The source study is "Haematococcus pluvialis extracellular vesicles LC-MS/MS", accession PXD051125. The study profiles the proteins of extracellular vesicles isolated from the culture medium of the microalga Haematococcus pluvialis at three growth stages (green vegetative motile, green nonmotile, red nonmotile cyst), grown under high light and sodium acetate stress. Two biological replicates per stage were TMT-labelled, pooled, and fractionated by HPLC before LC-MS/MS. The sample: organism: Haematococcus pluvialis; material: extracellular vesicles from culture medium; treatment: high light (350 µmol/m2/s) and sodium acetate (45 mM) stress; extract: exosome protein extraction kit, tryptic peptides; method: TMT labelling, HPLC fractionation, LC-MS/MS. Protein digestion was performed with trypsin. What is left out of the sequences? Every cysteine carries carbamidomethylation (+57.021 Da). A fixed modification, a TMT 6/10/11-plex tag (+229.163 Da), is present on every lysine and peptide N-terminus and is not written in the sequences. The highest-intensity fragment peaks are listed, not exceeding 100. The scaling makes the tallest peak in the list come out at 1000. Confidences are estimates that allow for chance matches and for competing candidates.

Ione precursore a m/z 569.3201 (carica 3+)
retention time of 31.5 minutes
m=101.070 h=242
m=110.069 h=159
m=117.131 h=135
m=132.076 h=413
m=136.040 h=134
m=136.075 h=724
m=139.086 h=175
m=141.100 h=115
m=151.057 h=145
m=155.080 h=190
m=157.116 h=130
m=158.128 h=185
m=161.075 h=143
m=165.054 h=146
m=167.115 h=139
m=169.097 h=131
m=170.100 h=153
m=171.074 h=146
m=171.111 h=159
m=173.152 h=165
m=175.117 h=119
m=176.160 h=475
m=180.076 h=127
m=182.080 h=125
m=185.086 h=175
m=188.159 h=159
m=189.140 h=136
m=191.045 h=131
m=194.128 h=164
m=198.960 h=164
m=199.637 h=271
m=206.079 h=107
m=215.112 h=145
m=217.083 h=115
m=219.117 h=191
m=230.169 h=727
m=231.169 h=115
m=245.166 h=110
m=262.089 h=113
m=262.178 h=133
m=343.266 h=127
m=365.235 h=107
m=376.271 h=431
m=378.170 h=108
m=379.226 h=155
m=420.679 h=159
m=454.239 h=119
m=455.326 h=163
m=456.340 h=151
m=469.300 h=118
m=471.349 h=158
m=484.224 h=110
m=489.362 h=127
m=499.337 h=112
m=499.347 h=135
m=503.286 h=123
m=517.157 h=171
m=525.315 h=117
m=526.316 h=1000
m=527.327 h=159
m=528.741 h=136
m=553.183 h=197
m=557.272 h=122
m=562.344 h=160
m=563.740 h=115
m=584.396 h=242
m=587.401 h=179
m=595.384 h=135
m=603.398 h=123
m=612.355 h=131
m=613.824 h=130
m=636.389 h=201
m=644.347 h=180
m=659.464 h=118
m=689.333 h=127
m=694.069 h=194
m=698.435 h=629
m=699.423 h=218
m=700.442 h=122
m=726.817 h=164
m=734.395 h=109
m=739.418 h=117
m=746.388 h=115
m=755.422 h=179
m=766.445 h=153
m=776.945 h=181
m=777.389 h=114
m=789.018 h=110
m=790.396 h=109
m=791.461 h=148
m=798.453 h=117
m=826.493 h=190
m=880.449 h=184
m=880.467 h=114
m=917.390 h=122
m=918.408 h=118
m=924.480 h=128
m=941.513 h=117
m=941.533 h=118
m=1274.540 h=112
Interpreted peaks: 376.27 = y1 +K; 489.36 = y2 +I; 636.39 = y3 +M[+15.9949]; 880.47 = y5 +DE; 456.34 = b2 +LI; 584.40 = b3 +Q; 698.44 = b4 +N; 826.49 = b5 +Q; 941.53 = b6 +D; 471.35 = y2-18; 101.07 = imm Q; 230.17 = intact tag
Peptide: LIQNQDEM[+15.9949]IK
Estimated confidence: 0.90
Mods: oxidation on M8
Monoisotopic mass: 1704.9486 Da
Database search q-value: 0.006
Protein: ADP/ATP translocase (HaLaN_28131, A0A6A0AB07)
Protein positions: 38-47
Precursor neutral mass: 1704.938 Da